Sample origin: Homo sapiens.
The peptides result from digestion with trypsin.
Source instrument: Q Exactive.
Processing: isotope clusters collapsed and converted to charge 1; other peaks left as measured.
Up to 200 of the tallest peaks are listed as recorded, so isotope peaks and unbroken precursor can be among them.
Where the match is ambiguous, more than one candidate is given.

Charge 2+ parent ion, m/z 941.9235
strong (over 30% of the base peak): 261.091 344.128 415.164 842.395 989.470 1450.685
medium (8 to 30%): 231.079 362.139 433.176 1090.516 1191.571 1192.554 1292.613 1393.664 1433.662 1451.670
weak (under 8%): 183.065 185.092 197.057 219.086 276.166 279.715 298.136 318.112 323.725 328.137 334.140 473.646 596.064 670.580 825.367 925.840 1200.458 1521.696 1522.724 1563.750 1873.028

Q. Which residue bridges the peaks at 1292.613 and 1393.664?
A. Measured gap 101.051 versus residue mass 101.048: a match to threonine (T).

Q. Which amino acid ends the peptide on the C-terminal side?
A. R, that is, arginine.

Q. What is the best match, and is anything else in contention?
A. (+42.01)-AM(+15.99)TAGTTTTFPMSNHTR
ID confidence: 99%
Lower-ranked matches: none

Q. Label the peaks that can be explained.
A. y2+ (276.166) | y7+ (842.395) | y8+ (989.470) | y9+ (1090.516) | y10+ (1191.571) | y11+ (1292.613) | y12+ (1393.664) | y13+ (1450.685) | y14+ (1521.696) | b2+ (261.091) | b3+ (362.139) | b4+ (433.176) | y7-NH3+ (825.367) | y13-NH3+ (1433.662) | b3-H2O+ (344.128) | b4-H2O+ (415.164) | a3+ (334.140)

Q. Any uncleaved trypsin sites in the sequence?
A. None.